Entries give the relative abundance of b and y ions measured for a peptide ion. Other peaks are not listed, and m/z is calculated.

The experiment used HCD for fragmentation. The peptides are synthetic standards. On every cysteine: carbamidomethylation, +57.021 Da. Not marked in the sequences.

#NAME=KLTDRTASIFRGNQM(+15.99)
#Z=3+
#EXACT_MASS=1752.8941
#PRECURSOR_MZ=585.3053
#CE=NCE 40
mass/charge	RelativeIntensity [%]	Annotation
166.053	100	y1
242.186	23	b2
294.112	8	y2
311.142	6	y5++
393.727	6	b7++
458.261	10	b4
621.277	11	y5
648.828	25	y11++
706.341	10	y12++
730.902	62	b13++
756.865	64	y13++
768.346	23	y6
794.931	14	b14++
813.407	58	y14++
873.479	12	b8
881.430	7	y7
968.462	7	y8
$$$$

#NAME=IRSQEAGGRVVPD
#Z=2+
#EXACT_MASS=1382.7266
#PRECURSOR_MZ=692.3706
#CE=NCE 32
mass/charge	RelativeIntensity [%]	Annotation
231.098	100	y2
270.192	21	b2
330.166	6	y3
357.224	5	b3
478.257	58	b9++
527.791	22	b10++
577.325	95	b11++
614.326	26	b5
625.852	24	b12++
635.829	6	y12++
685.363	8	b6
699.378	13	y7
742.384	3	b7
770.416	36	y8
899.458	10	y9
1027.517	9	y10
1114.549	47	y11
$$$$

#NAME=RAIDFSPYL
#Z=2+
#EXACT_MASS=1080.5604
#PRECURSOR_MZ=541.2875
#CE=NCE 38
mass/charge	RelativeIntensity [%]	Annotation
132.102	16	y1
228.146	2	b2
228.632	1	b4++
295.165	15	y2
341.230	7	b3
345.682	2	b6++
392.218	12	y3
394.208	2	b7++
456.257	69	b4
479.250	1	y4
603.325	28	b5
690.357	100	b6
787.410	2	b7
950.473	8	b8
$$$$

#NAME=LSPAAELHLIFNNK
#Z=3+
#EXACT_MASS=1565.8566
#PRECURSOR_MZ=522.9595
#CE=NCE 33
mass/charge	RelativeIntensity [%]	Annotation
147.113	9	y1
201.123	34	b2
261.156	12	y2
318.179	1	y5++
374.721	1	y6++
375.199	13	y3
443.251	12	y7++
499.793	12	y8++
522.267	38	y4
564.314	10	y9++
569.293	1	b6
596.840	1	b11++
599.833	40	y10++
635.351	100	y5
683.878	53	y12++
727.394	9	y13++
748.435	34	y6
819.436	2	b8
885.494	18	y7
932.520	2	b9
998.578	6	y8
1127.621	4	y9
1198.658	4	y10
1269.695	2	y11
$$$$

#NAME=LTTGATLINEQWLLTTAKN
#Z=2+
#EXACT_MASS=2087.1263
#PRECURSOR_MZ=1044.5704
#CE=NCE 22
mass/charge	RelativeIntensity [%]	Annotation
215.139	6	b2
332.193	29	y3
373.208	4	b4
433.241	55	y4
444.245	30	b5
534.288	100	y5
545.293	30	b6
647.372	61	y6
658.377	51	b7
760.456	34	y7
771.461	39	b8
822.951	5	y14++
858.470	3	y15++
885.504	9	b9
886.981	8	y16++
937.505	50	y17++
946.536	29	y8
978.544	10	b18++
988.028	8	y18++
1014.547	15	b10
1074.594	21	y9
1142.605	13	b11
1203.637	24	y10
1317.680	96	y11
1328.684	13	b12
1430.764	69	y12
1441.769	18	b13
1543.848	27	y13
1554.853	17	b14
1644.896	24	y14
1655.900	5	b15
1715.933	3	y15
1772.954	3	y16
$$$$

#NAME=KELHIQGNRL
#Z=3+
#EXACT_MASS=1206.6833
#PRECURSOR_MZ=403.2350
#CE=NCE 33
mass/charge	RelativeIntensity [%]	Annotation
132.102	2	y1
254.648	3	b4++
258.145	1	b2
288.203	2	y2
294.167	1	y5++
311.190	2	b5++
371.229	3	b3
402.246	3	y3
419.238	31	y7++
459.267	55	y4
475.780	6	y8++
508.288	24	b4
540.301	9	y9++
587.326	100	y5
621.372	3	b5
700.410	55	y6
837.469	9	y7
$$$$

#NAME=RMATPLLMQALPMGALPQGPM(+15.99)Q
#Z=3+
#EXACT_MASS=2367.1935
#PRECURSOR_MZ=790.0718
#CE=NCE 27
mass/charge	RelativeIntensity [%]	Annotation
147.076	84	y1
391.165	16	y3
392.231	12	b7++
448.186	23	y4
457.751	22	b8++
460.234	9	b4
521.780	37	b9++
557.299	93	b10++
662.367	9	b12++
670.370	17	b6
673.297	100	y6
783.455	62	b7
786.381	15	y7
914.495	25	b8
1111.569	18	b21++
1113.591	38	b10
1142.533	66	y11
1226.675	51	b11
$$$$

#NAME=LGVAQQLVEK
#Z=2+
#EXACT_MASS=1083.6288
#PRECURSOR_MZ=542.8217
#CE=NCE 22
mass/charge	RelativeIntensity [%]	Annotation
147.113	18	y1
171.113	25	b2
270.181	48	b3
276.155	28	y2
341.218	22	b4
372.716	3	y6++
375.224	20	y3
408.235	8	y7++
457.769	53	y8++
469.277	11	b5
486.280	14	y9++
488.308	14	y4
597.336	5	b6
616.366	28	y5
710.420	10	b7
744.425	48	y6
809.488	12	b8
815.462	100	y7
914.531	15	y8
938.531	9	b9
971.552	31	y9
$$$$

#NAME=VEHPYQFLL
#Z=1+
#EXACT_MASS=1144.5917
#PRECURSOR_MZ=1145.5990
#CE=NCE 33
mass/charge	RelativeIntensity [%]	Annotation
366.177	100	b3
626.293	22	b5
754.352	42	b6
780.429	19	y6
901.420	41	b7
1014.504	16	b8
$$$$

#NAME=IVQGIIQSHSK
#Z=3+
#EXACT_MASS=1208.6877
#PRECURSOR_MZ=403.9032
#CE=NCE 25
mass/charge	RelativeIntensity [%]	Annotation
147.113	37	y1
213.160	65	b2
234.145	34	y2
341.218	14	b3
350.193	29	y6++
371.204	21	y3
398.240	20	b4
406.735	11	y7++
435.246	62	y8++
458.236	65	y4
499.275	95	y9++
511.324	13	b5
548.809	81	y10++
586.294	100	y5
699.378	79	y6
812.462	11	y7
869.484	64	y8
$$$$

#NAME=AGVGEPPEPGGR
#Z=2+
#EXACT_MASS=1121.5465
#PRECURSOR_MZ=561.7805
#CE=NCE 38
mass/charge	RelativeIntensity [%]	Annotation
129.066	2	b2
175.119	3	y1
228.134	4	b3
232.140	1	y2
285.156	5	b4
289.162	1	y3
306.659	11	y6++
355.185	45	y7++
386.215	52	y4
414.198	2	b5
511.251	1	b6
515.257	5	y5
612.310	29	y6
709.363	100	y7
737.346	1	b8
838.405	2	y8
895.427	15	y9
994.495	1	y10
1051.517	1	y11
$$$$